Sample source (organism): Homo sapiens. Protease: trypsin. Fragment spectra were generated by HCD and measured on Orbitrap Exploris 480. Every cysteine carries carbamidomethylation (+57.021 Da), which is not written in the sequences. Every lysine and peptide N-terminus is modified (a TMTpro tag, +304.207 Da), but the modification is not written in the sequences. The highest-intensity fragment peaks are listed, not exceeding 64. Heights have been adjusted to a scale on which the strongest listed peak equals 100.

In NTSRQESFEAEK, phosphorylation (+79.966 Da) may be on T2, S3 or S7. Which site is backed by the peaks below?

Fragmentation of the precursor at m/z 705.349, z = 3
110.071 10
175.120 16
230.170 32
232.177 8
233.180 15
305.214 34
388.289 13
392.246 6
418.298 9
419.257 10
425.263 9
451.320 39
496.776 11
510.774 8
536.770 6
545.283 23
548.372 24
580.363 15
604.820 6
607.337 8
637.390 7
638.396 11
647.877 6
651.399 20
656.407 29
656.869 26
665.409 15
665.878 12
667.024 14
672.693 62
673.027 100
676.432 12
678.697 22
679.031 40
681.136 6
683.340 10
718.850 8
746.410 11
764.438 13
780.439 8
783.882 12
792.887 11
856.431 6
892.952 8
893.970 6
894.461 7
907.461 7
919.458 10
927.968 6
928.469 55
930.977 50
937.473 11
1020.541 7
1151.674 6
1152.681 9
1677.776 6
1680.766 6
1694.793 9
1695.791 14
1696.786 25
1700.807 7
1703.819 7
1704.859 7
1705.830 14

Answer: S7 (NTSRQES(ph)FEAEK). Compatible with b6(2+) at 510.774, b3 at 607.337 and b6 at 1020.541: S7. Not compatible: S3. ion(s): b6(2+) at 510.774, b3 at 607.337 and b6 at 1020.541 | fits: S7 | does not fit: T2.

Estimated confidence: 99%
What each peak is: 451.320 [y1]; 580.363 [y2]; 651.399 [y3]; 780.439 [y4]; 1695.791 [y11]; 419.257 [b1]; 607.337 [b3]; 1020.541 [b6]; 510.774 [b6(2+)]; 1677.776 [y11-H2O]; 746.410 [b4-NH3]; 545.283 [b7-H3PO4(2+)]; 683.340 [b9-H3PO4(2+)]; 672.693 [precursor-H3PO4(3+)]; 305.214 [intact tag]; 673.027 [precursor-H3PO4(3+) M+1]; 1696.786 [y11 M+1]